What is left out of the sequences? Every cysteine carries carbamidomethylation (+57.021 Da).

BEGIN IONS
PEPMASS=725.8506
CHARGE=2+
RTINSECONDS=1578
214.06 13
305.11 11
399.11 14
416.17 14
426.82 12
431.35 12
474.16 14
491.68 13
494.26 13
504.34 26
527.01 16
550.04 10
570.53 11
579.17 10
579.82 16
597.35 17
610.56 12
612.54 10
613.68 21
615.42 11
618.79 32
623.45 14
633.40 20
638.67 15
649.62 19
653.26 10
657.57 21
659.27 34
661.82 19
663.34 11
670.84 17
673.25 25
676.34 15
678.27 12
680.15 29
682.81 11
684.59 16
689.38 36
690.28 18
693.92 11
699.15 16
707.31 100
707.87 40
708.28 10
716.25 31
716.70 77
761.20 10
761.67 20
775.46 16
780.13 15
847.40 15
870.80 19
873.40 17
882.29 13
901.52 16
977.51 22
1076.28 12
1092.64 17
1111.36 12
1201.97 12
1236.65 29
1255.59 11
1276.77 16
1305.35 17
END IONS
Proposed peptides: {"LTGSDTDKETLDR": "99%"}
PTMs: none
Formula: C58H99N17O26
Theoretical neutral mass: 1449.6947 Da
Error: -5.6 ppm
Bonds covered: 6 of 12
Protein match: Non-structural maintenance of chromosomes element 1 homolog (AB1Y20_006402, A0AB34J281)
Protein positions: 48-60
Protein's organism: Prymnesium parvum
Precursor neutral mass: 1449.687 Da
Order not shown by the fragments: L1-T2, G3-S4, T6-K8, T10-D12
Peak assignments: 504.34 y4+ | 615.42 y5-H2O+ | 618.79 y11++ | 633.40 y5+ | 716.70 precursor-H2O++ | 977.51 y8+ | 1092.64 y9+ | 1236.65 y11+ | 1276.77 b12+

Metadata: The sample is from Prymnesium parvum. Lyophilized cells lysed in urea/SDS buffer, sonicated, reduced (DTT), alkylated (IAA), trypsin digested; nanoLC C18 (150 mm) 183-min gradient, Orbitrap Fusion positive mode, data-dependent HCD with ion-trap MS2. Experimental condition: strain: 12B1; material: lyophilized cell pellet; extract: tryptic peptides (urea/SDS lysate). Digestion enzyme: trypsin. Fragmentation: CID; instrument: Orbitrap Fusion. Fragment m/z values are accurate only to about 0.5.